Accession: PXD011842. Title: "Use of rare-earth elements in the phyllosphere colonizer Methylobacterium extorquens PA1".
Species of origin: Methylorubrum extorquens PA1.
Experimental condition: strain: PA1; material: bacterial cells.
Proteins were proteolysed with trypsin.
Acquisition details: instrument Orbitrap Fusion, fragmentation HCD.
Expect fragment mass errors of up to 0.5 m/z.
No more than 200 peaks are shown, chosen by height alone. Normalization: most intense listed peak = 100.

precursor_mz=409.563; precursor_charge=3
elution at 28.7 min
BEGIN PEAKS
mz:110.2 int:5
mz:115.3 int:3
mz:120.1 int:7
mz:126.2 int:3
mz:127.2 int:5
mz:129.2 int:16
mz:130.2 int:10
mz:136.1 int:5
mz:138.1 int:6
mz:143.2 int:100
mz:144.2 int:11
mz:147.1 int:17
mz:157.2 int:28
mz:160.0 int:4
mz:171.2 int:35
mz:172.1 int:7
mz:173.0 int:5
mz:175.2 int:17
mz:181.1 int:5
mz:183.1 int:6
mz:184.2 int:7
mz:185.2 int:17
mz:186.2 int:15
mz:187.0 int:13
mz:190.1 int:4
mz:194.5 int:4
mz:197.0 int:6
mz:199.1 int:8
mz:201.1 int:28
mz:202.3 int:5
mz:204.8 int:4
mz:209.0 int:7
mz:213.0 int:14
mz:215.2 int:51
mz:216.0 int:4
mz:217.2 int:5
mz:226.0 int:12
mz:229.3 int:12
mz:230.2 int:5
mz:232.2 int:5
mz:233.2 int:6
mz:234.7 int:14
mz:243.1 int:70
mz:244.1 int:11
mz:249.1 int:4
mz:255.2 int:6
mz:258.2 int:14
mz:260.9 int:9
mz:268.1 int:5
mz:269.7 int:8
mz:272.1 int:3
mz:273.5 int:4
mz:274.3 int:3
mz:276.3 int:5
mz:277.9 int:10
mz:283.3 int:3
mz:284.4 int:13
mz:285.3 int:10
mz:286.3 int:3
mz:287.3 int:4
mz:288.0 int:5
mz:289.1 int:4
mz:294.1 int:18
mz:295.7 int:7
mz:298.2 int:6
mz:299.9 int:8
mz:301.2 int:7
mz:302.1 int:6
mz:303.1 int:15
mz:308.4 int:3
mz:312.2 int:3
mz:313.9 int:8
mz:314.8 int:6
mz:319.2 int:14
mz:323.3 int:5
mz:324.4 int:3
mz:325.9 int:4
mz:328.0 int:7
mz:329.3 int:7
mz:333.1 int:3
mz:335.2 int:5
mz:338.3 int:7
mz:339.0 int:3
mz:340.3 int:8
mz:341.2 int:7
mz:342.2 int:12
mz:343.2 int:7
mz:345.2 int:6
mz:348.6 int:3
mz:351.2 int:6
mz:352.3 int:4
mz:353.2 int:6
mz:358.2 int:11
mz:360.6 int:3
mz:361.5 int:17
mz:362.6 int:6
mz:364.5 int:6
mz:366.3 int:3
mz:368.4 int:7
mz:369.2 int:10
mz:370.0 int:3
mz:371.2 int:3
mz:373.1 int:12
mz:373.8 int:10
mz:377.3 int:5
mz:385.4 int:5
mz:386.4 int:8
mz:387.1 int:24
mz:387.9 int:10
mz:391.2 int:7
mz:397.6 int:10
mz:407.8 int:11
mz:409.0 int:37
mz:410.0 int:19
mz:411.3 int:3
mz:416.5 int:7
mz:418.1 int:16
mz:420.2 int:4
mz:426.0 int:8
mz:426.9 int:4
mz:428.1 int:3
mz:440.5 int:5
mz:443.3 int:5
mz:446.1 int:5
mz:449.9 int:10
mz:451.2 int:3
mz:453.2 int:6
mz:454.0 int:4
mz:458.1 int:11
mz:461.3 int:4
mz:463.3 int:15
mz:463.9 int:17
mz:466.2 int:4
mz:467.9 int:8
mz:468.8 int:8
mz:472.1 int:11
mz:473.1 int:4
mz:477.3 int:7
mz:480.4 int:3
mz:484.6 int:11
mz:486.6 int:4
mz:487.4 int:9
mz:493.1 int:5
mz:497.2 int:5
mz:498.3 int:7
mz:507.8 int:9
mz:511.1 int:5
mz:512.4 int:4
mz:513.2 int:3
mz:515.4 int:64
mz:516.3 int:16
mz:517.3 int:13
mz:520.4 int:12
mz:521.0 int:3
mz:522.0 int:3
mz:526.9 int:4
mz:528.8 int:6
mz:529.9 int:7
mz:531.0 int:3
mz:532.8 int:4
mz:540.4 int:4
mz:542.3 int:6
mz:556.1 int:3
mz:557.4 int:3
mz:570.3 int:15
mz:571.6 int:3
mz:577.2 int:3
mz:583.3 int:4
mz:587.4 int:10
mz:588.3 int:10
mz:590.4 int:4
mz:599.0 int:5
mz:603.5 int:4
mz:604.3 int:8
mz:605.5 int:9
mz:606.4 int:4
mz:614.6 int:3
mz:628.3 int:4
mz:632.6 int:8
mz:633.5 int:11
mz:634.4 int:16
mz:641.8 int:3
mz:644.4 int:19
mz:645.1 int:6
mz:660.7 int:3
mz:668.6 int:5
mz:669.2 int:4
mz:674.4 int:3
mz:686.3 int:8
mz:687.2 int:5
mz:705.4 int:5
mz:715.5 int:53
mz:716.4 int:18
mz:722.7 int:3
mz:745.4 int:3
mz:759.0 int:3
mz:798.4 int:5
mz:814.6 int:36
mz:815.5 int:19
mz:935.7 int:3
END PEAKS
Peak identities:
a2: 143.2
y4: 515.4
y6: 715.5
y7: 814.6
b2: 171.2
y7 isotope: 815.5
y5: 644.4
y6 isotope: 716.4
y1: 147.1
y4 isotope: 516.3
y1-H2O: 129.2
y3: 418.1
y2: 303.1
b3: 284.4
b5: 512.4
Assignment: AVLEVAEPDRK (confidence 0.99)
Molecular formula: C53H91N15O18
Theoretical neutral mass: 1225.6667 Da
Share of listed intensity explained: 23%
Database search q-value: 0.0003
Measured neutral mass: 1225.667 Da